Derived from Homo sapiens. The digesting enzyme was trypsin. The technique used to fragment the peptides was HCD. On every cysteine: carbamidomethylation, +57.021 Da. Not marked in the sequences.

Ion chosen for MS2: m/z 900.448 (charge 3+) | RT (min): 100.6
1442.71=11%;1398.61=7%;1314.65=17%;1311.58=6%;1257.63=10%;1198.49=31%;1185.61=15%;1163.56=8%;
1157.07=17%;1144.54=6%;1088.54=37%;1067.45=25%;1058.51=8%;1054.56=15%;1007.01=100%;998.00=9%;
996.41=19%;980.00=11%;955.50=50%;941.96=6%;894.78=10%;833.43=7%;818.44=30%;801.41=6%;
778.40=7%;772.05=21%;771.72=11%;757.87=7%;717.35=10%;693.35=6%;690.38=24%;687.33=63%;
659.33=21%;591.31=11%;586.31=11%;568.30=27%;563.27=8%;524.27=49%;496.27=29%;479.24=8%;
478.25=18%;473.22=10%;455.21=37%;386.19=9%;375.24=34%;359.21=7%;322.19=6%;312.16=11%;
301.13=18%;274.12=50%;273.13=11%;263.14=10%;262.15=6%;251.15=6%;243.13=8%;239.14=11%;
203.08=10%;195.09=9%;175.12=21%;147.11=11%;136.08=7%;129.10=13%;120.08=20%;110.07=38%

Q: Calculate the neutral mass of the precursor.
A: 2698.322 Da [(m/z − 1.00728) × 3].

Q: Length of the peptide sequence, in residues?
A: Number of residues: 24.

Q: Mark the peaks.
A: 175.12 y1 +R, 262.15 y2 +S, 375.24 y3 +L, 591.31 y5 +TD, 690.38 y6 +V, 818.44 y7 +Q, 955.50 y8 +H, 478.25 y8^2, 1054.56 y9 +V, 1185.61 y10 +M, 1314.65 y11 +E, 1442.71 y12 +Q, 778.40 y13^2 +L, 1007.01 y18^2, 1088.54 y19^2 +Y, 1157.07 y20^2 +H, 203.08 b2 +MA, 274.12 b3 +A, 524.27 b5 +LH, 687.33 b6 +Y, 1144.54 b11, 1257.63 b12 +L, 693.35 b13^2 +Q, 757.87 b14^2 +E, 801.41 y7-NH3, 998.00 y18-H2O^2, 496.27 a5, 659.33 a6, 894.78 precursor-NH3^3, 251.15 int LH, 273.13 int HY-CO, 301.13 int HY, 322.19 int ALH, 110.07 immonium H, 136.08 immonium Y

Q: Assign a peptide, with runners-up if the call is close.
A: {"MAALHYPSTTALQEMVHQVTDLSR": "secure, 99%"}

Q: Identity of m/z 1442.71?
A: Ion: y12. m/z: 1442.71. Corresponds to the last 12 residues (QEMVHQVTDLSR), charge 1+.

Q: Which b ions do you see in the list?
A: b2, b3, b5, b6, b11, b12, b13 and b14.

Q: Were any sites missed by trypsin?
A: No missed cleavages.